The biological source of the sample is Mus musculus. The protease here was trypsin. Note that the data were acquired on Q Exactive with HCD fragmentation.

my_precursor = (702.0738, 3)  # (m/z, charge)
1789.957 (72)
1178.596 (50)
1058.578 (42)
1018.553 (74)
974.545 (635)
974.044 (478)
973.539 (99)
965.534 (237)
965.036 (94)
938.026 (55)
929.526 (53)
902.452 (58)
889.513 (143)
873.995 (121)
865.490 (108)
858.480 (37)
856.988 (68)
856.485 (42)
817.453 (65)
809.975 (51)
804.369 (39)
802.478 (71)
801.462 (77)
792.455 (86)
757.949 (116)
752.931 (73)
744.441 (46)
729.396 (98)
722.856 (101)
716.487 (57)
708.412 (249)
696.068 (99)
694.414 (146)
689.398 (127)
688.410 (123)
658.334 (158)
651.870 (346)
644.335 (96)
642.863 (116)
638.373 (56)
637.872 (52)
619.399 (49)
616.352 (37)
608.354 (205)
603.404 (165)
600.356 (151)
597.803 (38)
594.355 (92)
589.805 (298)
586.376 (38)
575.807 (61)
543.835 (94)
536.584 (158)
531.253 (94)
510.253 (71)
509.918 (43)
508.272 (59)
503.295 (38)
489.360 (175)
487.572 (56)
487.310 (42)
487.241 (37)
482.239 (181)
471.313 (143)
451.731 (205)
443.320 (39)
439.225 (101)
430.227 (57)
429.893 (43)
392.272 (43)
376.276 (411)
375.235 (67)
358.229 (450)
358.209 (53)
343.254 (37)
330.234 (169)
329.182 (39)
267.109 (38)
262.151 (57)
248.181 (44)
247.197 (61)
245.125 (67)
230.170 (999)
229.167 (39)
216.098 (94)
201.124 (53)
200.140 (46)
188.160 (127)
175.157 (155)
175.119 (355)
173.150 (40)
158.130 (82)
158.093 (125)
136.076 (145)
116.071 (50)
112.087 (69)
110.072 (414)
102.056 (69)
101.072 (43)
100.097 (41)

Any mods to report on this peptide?
Yes, it bears a TMT 6/10/11-plex tag on the N-terminus and a TMT 6/10/11-plex tag on K5.

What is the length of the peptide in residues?
Peptide length = 14 residues.

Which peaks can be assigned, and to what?
175.119 y1
262.151 y2
375.235 y3
503.295 y4
689.398 y6
802.478 y7
889.513 y8
1018.553 y9
688.410 y10++
752.931 y11++
817.453 y12++
873.995 y13++
358.229 b1
471.313 b2
600.356 b3
729.396 b4
543.835 b5++
608.354 b6++
651.870 b7++
708.412 b8++
757.949 b9++
801.462 b10++
865.490 b11++
158.093 y1-NH3
245.125 y2-NH3
358.209 y3-NH3
642.863 b7-H2O++
792.455 b10-H2O++
856.485 b11-H2O++
330.234 a1
443.320 a2
696.068 prec-H2O+++
329.182 internal-SQL
616.352 internal-EEK[TMT6plex]
101.072 Q immonium
102.056 E immonium
112.087 R-NH3 immonium
230.170 cleaved tag
856.988 b11-H2O++ isotope

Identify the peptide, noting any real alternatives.
[TMT6plex]-QLEEK[TMT6plex]ESIVSQLSR
Conf.: 99%
Close rivals: none